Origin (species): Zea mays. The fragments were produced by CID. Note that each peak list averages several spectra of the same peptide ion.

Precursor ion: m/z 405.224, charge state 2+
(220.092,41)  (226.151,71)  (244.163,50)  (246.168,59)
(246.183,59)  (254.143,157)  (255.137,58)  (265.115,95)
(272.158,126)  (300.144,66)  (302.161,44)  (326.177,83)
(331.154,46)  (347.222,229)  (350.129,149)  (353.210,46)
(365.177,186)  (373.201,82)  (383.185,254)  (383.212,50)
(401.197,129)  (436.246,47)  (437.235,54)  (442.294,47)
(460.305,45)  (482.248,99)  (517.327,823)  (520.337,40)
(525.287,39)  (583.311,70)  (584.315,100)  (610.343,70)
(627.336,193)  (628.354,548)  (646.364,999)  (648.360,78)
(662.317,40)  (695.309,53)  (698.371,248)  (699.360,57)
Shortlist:
1. YEGLTVK, almost certain
Mods: none | Formula: C37H60N8O12 | Monoisotopic mass: 808.4331 Da | Share of listed intensity explained: 58%
Annotation: 254.143 (internal GLT-H2O); 265.115 (a2); 272.158 (internal GLT); 347.222 (y3); 350.129 (b3); 401.197 (internal EGLT); 442.294 (y4-H2O); 460.305 (y4); 517.327 (y5); 628.354 (y6-H2O); 646.364 (y6)